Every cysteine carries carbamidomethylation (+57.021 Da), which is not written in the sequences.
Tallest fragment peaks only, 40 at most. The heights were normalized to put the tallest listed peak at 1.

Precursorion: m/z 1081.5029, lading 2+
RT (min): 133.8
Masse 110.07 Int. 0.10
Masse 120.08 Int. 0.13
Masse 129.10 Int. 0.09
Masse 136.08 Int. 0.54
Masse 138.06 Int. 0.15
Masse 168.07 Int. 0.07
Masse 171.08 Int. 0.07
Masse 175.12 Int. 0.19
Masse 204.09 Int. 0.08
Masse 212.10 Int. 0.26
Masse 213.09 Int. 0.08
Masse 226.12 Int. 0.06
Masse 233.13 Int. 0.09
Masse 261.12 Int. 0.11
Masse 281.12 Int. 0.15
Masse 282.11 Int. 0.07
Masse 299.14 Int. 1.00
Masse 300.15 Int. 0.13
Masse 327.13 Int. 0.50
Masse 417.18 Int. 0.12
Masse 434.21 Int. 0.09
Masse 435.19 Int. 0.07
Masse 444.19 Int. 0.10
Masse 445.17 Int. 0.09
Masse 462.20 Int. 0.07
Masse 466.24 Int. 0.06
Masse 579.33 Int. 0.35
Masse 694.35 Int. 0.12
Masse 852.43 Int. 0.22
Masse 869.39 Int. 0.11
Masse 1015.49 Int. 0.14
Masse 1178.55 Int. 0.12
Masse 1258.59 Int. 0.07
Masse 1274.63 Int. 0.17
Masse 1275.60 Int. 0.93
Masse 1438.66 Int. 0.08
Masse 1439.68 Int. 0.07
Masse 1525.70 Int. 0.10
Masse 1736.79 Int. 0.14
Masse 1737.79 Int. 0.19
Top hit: YYVPNSYPYYGTN(+0.98)LYQR (prob. 0.99)
Modified residues: deamidation on N13; Theoretical neutral mass: 2160.9793 Da; Precursor mass error: +5.5 ppm; Share of listed intensity explained: 74%
Assignments: 136.08 [Imm-Y], 175.12 [y1], 212.10 [internal-PN], 233.13 [internal-YP-CO], 261.12 [internal-YP], 299.14 [a2], 327.13 [b2], 462.20 [internal-PNSY], 466.24 [y3], 579.33 [y4], 694.35 [y5], 852.43 [y7], 869.39 [b7-H2O], 1015.49 [y8], 1178.55 [y9], 1258.59 [y10-NH3], 1275.60 [y10], 1438.66 [y11], 1525.70 [y12], 1736.79 [y14], 1737.79 [y14 isotope]

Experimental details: organism=Homo sapiens. The sample: material: breast tumour tissue (FFPE) spiked with super-SILAC mix. Peptide fragmentation: HCD.